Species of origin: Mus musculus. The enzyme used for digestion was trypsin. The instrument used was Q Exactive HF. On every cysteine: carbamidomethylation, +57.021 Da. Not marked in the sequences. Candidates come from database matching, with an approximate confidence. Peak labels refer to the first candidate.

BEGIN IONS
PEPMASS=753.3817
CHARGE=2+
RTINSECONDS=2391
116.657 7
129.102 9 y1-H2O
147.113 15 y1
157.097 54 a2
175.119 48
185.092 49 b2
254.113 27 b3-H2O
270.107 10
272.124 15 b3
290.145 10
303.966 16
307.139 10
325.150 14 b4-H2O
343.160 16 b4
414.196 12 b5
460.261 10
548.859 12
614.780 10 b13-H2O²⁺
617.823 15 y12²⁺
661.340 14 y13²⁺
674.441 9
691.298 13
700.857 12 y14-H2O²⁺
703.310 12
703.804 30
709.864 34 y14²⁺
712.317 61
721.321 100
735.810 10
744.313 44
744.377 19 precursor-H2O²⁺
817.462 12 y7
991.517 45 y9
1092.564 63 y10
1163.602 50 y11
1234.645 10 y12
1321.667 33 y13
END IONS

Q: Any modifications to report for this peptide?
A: No reportable modification.

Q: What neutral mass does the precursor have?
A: Neutral mass: 1504.749 Da; formula: (m/z − 1.00728) × 2.

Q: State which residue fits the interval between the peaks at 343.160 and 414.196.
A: The separation is 71.036, consistent with alanine (A) at residue mass 71.037.

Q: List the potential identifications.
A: {"SPSAATSSHYLGSLK": 0.99}